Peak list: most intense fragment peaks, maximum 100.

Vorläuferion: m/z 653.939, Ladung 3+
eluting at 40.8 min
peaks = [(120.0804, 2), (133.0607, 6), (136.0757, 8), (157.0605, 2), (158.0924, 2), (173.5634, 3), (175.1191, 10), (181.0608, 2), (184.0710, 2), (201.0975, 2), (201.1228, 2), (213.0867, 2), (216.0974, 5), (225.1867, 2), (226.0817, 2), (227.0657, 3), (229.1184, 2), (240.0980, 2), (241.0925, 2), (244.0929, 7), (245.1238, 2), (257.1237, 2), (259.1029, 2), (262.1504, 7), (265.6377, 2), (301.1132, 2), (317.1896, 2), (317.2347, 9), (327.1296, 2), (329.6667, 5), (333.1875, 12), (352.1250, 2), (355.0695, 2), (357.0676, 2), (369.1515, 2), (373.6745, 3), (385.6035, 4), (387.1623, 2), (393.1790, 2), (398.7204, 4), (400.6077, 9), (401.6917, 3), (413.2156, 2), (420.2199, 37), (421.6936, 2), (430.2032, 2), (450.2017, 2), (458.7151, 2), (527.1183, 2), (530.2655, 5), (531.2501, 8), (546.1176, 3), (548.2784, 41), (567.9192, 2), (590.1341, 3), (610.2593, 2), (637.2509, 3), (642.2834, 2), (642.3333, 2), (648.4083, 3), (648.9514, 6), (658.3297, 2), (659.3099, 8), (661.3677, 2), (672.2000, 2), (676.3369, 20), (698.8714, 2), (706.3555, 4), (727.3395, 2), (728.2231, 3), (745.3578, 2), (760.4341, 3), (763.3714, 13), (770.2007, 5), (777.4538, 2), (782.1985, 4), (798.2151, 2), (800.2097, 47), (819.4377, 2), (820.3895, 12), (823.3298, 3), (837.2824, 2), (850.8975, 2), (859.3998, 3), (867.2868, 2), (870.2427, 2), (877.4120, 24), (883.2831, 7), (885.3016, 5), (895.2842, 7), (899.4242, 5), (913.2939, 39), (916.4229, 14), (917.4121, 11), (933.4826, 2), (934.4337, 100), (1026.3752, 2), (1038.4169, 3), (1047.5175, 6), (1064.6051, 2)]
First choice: DQGSMLDLIGGGSQQSASR, carrying an iron(III) ion in place of three protons (+52.911 Da) at an undetermined site (probable, 90%)
Ion assignments: [(158.0924, "y1-17"), (175.1191, "y1"), (216.0974, "a2"), (226.0817, "b2-18"), (227.0657, "b2-17"), (244.0929, "b2"), (245.1238, "y2-17"), (257.1237, "int. QQ"), (259.1029, "int. GGGS"), (262.1504, "y2"), (265.6377, "y5-18^2"), (301.1132, "b3"), (329.6667, "y6-18^2"), (333.1875, "y3"), (373.6745, "y7-17^2"), (401.6917, "y8-18^2"), (420.2199, "y4"), (430.2032, "y9-18^2"), (458.7151, "y10-18^2"), (530.2655, "y5-18"), (531.2501, "y5-17"), (548.2784, "y5"), (658.3297, "y6-18"), (659.3099, "y6-17"), (676.3369, "y6"), (745.3578, "y7-18"), (763.3714, "y7"), (782.1985, "b7-18"), (800.2097, "b7"), (820.3895, "y8"), (859.3998, "y9-18"), (877.4120, "y9"), (885.3016, "a8"), (895.2842, "b8-18"), (913.2939, "b8"), (916.4229, "y10-18"), (917.4121, "y10-17"), (934.4337, "y10"), (1026.3752, "b9"), (1047.5175, "y11")]

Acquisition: Protease for the digest: trypsin. Data acquired on Orbitrap Fusion.